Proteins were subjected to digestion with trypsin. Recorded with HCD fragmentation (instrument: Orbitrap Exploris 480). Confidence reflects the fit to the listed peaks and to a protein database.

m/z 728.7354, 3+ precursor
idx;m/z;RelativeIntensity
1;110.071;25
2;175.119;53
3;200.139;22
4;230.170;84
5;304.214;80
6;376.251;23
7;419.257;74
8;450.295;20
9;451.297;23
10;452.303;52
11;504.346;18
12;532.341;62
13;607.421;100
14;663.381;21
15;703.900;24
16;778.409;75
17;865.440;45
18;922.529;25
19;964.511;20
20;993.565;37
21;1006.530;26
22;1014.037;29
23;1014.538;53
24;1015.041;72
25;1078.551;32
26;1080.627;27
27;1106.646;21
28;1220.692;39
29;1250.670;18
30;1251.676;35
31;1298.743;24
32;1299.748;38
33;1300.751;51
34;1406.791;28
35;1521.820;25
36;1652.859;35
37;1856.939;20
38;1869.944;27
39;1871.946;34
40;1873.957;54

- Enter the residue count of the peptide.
  Its length is 14 residues.

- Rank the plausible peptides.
  (tmtpro)-NIMDSVNLAAEDK(tmtpro)R - 99%

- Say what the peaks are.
  175.119 -> y_1, 304.214 -> y_2(2+), 419.257 -> b_1, 504.346 -> a_2, 532.341 -> b_2, 607.421 -> y_2, 663.381 -> b_3, 703.900 -> y_10(2+), 778.409 -> b_4, 865.440 -> b_5, 922.529 -> y_5, 964.511 -> b_6, 993.565 -> y_6, 1078.551 -> b_7, 1106.646 -> y_7, 1220.692 -> y_8, 1406.791 -> y_10, 1521.820 -> y_11, 1652.859 -> y_12

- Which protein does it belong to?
  Mitofusin-1 (MFN1, Q8IWA4), residues 353 to 366.

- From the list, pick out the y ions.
  y1, y2, y5, y6, y7, y8, y10, y11 and y12.

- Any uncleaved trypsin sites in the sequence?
  Cleavage was missed after K13, for a total of 1.